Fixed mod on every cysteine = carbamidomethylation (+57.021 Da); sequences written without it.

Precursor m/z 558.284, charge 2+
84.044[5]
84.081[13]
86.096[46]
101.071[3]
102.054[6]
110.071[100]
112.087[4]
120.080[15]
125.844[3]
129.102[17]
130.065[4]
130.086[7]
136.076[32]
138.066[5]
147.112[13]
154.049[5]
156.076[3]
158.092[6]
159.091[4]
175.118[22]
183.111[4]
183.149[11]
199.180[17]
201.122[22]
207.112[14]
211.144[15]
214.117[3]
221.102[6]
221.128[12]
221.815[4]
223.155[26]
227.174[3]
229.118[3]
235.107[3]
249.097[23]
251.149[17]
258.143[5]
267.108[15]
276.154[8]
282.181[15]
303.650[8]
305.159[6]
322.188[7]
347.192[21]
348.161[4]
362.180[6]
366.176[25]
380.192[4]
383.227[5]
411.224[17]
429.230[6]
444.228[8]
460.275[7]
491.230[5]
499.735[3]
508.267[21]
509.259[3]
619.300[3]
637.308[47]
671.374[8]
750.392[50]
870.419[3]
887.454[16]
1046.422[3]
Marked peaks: 175.118 = y1 | 322.188 = y2 | 508.267 = y3 | 637.308 = y4 | 750.392 = y5 | 887.454 = y6 | 444.228 = y6++ | 229.118 = b2 | 366.176 = b3 | 158.092 = y1-NH3 | 305.159 = y2-NH3 | 619.300 = y4-H2O | 870.419 = y6-NH3 | 201.122 = a2 | 223.155 = int. HI-CO | 249.097 = int. EH-H2O | 251.149 = int. HI | 267.108 = int. EH | 362.180 = int. EHI-H2O | 380.192 = int. EHI | 84.044 = imm. E-H2O | 86.096 = imm. L/I | 102.054 = imm. E | 110.071 = imm. H | 112.087 = imm. R-NH3 | 120.080 = imm. F | 159.091 = imm. W
Sequence: VEHIEWFR
Estimated probability: 0.99
Runners-up: n/a
Mods: none
Calculated mass: 1114.5560 Da
Bonds covered: 6 of 7
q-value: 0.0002
Stretches of unproven order: V1-E2

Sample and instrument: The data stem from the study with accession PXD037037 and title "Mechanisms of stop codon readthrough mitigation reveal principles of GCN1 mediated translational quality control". Species listed for the study: Caenorhabditis elegans and Homo sapiens. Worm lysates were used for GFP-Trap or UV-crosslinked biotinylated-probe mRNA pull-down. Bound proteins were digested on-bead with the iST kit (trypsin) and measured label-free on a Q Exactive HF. For digestion, trypsin was used. Spectra were recorded on Q Exactive HF using HCD fragmentation.